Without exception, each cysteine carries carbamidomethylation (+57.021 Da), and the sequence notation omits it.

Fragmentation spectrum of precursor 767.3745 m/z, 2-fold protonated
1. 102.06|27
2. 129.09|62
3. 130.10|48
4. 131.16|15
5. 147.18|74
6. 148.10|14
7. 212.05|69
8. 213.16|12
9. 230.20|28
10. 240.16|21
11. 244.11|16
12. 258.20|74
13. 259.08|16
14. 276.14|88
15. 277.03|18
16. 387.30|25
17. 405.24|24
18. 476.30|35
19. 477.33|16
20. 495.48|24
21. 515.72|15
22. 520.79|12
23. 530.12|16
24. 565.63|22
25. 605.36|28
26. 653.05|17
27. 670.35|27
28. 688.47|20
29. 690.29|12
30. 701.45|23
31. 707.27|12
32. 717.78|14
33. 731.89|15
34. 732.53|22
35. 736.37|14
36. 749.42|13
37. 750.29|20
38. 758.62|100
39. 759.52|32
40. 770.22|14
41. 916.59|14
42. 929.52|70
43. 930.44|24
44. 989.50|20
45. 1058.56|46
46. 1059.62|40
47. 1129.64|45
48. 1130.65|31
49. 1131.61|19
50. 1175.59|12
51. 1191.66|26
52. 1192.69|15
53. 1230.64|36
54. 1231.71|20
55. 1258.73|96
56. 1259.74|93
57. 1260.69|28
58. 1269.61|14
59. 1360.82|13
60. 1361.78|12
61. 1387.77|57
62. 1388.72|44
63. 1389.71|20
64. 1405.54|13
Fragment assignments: 758.62 parent-18(2+); 1258.73 b12; 1259.74 b12 M+1; 276.14 y2; 147.18 y1; 258.20 y2-18; 929.52 b9; 129.09 y1-18; 1387.77 b13; 1058.56 b10; 1129.64 b11; 1388.72 b13 M+1; 476.30 y4; 1130.65 b11 M+1; 230.20 b3; 605.36 y5; 1191.66 y10; 387.30 y3-18; 405.24 y3; 495.48 y8(2+); 930.44 b9 M+1; 701.45 b7; 989.50 y8; 688.47 y12(2+); 653.05 y11(2+); 1192.69 y10 M+1; 731.89 y13(2+)
Match: ASALSDRLDEAEEK (confident)
Theoretical neutral mass: 1532.7318 Da; Matched intensity: 61%; Bonds covered: 11 of 13; From protein: Adaptin c-terminal domain-containing protein (TGME49_272600, S8F1V8); Position in protein: 1172-1185; Taxon: Toxoplasma gondii; Measured neutral mass: 1532.734 Da; Stretches of unproven order: S5-D6, L8-D9

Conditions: Material from Toxoplasma gondii was analysed. enzyme=trypsin. Instrument: Orbitrap Eclipse. Expect fragment mass errors of up to 0.5 m/z.